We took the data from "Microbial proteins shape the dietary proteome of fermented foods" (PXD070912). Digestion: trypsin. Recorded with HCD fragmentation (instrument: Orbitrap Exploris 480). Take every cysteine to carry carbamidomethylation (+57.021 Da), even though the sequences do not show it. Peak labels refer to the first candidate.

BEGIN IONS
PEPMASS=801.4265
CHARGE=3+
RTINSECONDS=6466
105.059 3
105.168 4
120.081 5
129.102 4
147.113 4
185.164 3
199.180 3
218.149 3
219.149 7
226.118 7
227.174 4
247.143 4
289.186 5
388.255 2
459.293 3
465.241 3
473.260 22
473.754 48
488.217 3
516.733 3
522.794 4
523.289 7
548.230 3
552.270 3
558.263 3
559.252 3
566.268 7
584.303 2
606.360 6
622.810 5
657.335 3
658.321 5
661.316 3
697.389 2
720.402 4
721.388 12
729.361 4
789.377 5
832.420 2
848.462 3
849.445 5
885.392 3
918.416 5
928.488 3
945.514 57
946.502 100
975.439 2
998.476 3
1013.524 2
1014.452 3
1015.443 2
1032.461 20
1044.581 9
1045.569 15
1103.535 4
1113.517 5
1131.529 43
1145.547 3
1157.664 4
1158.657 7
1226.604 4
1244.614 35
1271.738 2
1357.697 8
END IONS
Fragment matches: {"y1": 147.113, "y2": 218.149, "y3": 289.186, "y4": 388.255, "y5": 459.293, "y6": 606.360, "y7": 721.388, "y8": 849.445, "y9": 946.502, "y9^2": 473.754, "y10": 1045.569, "y10^2": 523.289, "y11": 1158.657, "y12": 1271.738, "b2": 247.143, "b5": 548.230, "b6": 661.316, "b7": 789.377, "b8": 918.416, "b9": 975.439, "b10": 1032.461, "b11": 1131.529, "b12": 1244.614, "b13": 1357.697, "y1-H2O": 129.102, "y8-NH3": 832.420, "y9-NH3^2": 465.241, "b10-H2O": 1014.452, "b10-NH3": 1015.443, "b11-H2O": 1113.517, "b12-H2O": 1226.604, "a2": 219.149, "a11": 1103.535, "internal-LI-CO": 199.180, "internal-PQ": 226.118, "internal-LI": 227.174, "internal-PQN[Deamidated]FA": 559.252, "internal-PQN[Deamidated]FAV": 658.321, "F immonium": 120.081}
What it could be:
1. VFDGELQEGGVLIVPQN[Deamidated]FAVAAK | favoured, 75%
2. VFDGELQEGGVLIVPQ[Deamidated]NFAVAAK | outside chance, 20%
The site of the modification is ambiguous.